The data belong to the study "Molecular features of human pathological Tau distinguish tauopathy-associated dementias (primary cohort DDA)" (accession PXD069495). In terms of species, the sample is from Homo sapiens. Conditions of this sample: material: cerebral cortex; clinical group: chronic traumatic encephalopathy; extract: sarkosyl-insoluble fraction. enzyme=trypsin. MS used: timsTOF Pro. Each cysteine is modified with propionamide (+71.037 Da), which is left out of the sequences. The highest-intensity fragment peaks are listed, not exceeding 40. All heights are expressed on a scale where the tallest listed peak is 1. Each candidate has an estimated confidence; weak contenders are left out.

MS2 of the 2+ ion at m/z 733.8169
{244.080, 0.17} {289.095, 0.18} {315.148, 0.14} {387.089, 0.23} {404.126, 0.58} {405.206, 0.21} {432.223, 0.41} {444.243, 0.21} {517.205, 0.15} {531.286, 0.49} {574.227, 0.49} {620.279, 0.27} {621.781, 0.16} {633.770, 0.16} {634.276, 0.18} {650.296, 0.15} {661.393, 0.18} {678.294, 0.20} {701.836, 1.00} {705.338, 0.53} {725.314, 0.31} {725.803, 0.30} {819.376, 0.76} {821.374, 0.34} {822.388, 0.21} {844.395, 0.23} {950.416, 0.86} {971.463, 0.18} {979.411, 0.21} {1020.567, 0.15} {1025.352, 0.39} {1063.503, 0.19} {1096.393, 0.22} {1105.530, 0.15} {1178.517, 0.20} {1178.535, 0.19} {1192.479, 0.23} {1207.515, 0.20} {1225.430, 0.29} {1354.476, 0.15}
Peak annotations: 432.223: y3, 531.286: y4, 705.338: y5, 819.376: y6, 950.416: y7, 1063.503: y8, 1178.535: y9, 289.095: b2, 404.126: b3, 517.205: b4, 387.089: b3-NH3
Best match: CNDLMNCVQER (confidence 99%)
Formula: C56H95N19O21S3
Explained intensity: 39%
Bonds covered: 7 of 10
From protein: Protein kinase C and casein kinase substrate in neurons protein 1 (PACSIN1, Q9BY11)
Precursor neutral mass: 1465.619 Da